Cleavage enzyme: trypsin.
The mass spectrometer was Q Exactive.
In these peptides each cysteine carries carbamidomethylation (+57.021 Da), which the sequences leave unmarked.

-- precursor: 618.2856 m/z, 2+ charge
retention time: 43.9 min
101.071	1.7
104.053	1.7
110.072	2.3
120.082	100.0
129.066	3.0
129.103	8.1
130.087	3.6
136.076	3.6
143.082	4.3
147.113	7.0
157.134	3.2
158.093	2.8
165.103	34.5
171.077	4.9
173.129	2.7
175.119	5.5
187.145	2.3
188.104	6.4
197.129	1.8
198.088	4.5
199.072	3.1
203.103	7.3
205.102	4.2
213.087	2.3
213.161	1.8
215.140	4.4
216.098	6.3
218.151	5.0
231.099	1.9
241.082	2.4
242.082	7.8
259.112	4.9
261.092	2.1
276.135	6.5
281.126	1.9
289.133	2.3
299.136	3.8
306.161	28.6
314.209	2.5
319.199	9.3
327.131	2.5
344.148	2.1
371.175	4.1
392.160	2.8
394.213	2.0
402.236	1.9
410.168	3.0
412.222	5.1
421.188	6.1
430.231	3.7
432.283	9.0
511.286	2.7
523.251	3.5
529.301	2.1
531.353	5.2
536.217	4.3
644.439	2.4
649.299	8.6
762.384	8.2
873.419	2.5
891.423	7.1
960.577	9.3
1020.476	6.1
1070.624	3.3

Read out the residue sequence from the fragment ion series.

Neutral mass 1234.557 Da (precursor m/z 618.2856, 2+).

y ions read from the C-terminal end; the starting point is water plus a proton (19.018):
y1 175.119: +156.101 = R
y2 306.161: +131.042 = M
y3 421.188: +115.027 = D
y4 536.217: +115.029 = D
y5 649.299: +113.082 = L/I
y6 762.384: +113.085 = L/I
y7 891.423: +129.039 = E
y8 1020.476: +129.053 = E
Final y -> MH+: 215.09 = a gap that fits N + T, or Q + S (order open)

Sequence with mass gaps: (215.09 Da)EELLDDMR. Read L as L or I.

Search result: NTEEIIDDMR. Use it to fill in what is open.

Gap 215.09 -> NT (215.091)
Whole peptide: calculated 1234.550 Da, measured 1234.557.

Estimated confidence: 99%
Fragment annotation: 306.16: y2 | 649.30: y5 | 762.38: y6 | 891.42: y7 | 188.10: a2 | 216.10: b2 | 1020.48: y8 | 421.19: y3 | 175.12: y1 | 198.09: b2-H2O | 536.22: y4 | 199.07: b2-NH3 | 158.09: y1-NH3 | 873.42: y7-H2O | 327.13: b3-H2O | 289.13: y2-NH3 | 344.15: int(IDD) | 104.05: imm M
Looks chimeric with: FQGGTTLVLTAK [z=2] - 147.11: y1 | 218.15: y2 | 276.14: b2 | 319.20: y3 | 432.28: y4 | 531.35: y5 | 644.44: y6 | 960.58: y10